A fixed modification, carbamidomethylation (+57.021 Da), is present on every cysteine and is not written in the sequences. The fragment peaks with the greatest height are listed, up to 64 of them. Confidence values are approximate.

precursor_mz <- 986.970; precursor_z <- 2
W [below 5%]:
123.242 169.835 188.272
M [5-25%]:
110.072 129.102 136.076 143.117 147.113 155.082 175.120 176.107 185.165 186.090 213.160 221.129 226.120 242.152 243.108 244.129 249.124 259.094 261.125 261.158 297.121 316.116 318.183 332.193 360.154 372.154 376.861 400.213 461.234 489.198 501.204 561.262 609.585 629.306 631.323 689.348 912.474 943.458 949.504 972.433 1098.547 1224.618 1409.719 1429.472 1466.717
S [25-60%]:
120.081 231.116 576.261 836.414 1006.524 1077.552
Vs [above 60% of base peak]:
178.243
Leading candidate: FTEEGGQFAGLFIDEANK (almost certain)
PTMs: none
Calculated mass: 1971.9214 Da
Explained intensity: 61%
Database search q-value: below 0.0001
Measured neutral mass: 1971.925 Da
Ion assignments:
ion	m/z
immonium F	120.08
y1-H2O	129.10
y1	147.11
a2	221.13
b2-H2O	231.12
int AGL	242.15
int GGQ	243.11
y2-NH3	244.13
b2	249.12
int EE	259.09
y2	261.16
int EEG	316.12
int GLF	318.18
y3	332.19
b3-H2O	360.15
int EGGQ	372.15
y4	461.23
b4-H2O	489.20
y5	576.26
y6	689.35
y7	836.41
y8	949.50
y9	1006.52
y10	1077.55
y11	1224.62
y13	1409.72
y14	1466.72

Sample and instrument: Sample origin: Moorella thermoacetica ATCC 39073. Experimental condition: strain: ATCC 39073. Proteins were cut into peptides with trypsin. The mass spectrometer used was Orbitrap Fusion Lumos, with HCD as the fragmentation method.